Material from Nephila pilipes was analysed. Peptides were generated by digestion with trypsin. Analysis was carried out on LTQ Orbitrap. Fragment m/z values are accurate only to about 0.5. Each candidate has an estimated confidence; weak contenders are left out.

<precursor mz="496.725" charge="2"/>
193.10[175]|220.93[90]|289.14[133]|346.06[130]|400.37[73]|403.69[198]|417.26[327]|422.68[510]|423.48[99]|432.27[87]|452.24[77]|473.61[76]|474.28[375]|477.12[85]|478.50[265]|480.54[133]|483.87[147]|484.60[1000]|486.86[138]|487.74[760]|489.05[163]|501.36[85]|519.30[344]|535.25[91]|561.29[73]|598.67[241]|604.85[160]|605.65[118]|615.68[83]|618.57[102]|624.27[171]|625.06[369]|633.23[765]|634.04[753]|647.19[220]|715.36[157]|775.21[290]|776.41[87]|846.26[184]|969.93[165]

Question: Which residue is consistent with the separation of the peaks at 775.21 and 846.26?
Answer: gap=71.05; residue=alanine (A); residue mass=71.04

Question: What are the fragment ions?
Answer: y4 289.14, y5 346.06, y6 417.26, y7 474.28, y8 561.29, y10 715.36, b2 220.93, b5 432.27, b6 519.30, b8 647.19, b10 775.21, b11 846.26, b6-H2O 501.36, a2 193.10, parent-H2O²⁺ 487.74, b10 13C 776.41

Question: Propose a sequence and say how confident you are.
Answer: GYGPGSGAGAAGA (0.99)